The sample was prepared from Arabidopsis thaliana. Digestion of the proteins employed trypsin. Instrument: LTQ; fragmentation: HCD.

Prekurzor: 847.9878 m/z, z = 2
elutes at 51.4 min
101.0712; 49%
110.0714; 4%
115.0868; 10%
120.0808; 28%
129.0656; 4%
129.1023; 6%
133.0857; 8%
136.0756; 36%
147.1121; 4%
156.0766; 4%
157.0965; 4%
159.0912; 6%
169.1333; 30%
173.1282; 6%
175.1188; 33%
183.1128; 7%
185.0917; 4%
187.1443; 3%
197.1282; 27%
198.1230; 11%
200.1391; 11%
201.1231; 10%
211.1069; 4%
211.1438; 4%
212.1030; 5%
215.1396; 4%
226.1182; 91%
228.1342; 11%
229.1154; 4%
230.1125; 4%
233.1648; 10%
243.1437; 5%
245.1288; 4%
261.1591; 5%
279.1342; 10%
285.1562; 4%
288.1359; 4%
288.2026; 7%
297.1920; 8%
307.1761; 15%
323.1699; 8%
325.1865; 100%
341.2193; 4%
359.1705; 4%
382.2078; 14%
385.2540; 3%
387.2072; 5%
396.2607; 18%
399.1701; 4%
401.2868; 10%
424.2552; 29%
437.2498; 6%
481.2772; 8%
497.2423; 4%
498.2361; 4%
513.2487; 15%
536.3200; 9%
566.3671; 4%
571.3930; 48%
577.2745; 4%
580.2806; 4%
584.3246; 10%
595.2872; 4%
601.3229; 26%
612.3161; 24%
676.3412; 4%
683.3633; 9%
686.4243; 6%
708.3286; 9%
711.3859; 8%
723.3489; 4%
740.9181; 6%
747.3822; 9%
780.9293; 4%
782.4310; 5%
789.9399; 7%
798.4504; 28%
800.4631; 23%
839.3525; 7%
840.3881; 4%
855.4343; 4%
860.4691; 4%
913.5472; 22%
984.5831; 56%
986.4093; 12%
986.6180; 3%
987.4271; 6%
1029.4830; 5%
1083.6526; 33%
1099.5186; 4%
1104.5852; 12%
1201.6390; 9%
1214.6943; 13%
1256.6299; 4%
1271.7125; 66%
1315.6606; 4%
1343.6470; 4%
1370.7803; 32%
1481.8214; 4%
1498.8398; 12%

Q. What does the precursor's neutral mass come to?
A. That works out to 1693.961 Da: (m/z − 1.00728) × 2.

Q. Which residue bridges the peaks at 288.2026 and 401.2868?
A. The gap is 113.0842, which matches leucine or isoleucine (L/I), residue mass 113.0841.

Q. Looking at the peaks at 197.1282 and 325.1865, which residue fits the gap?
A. Gap: 128.0583 | Match: glutamine (Q) | Residue mass: 128.0586

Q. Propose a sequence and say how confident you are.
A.
  VPQVGMVAINDGILLR [0.99]

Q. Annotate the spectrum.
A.
175.1188 y1
288.2026 y2
401.2868 y3
571.3930 y5
686.4243 y6
800.4631 y7
913.5472 y8
984.5831 y9
1083.6526 y10
1214.6943 y11
1271.7125 y12
1370.7803 y13
1498.8398 y14
798.4504 y15^2
197.1282 b2
325.1865 b3
424.2552 b4
481.2772 b5
612.3161 b6
711.3859 b7
1481.8214 y14-17
740.9181 y14-18^2
789.9399 y15-17^2
307.1761 b3-18
595.2872 b6-17
169.1333 a2
297.1920 a3
396.2607 a4
584.3246 a6
129.1023 int. VG-28
157.0965 int. VG
198.1230 int. PQ-28
200.1391 int. QV-28
226.1182 int. PQ
228.1342 int. QV
285.1562 int. QVG
288.1359 int. VGM
382.2078 int. PQVG
387.2072 int. VGMV
513.2487 int. PQVGM
101.0712 imm. Q

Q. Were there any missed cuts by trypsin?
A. Count: 0.

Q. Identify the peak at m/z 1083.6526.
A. Identity of m/z 1083.6526: y10 - the last 10 residues (VAINDGILLR), charge 1+.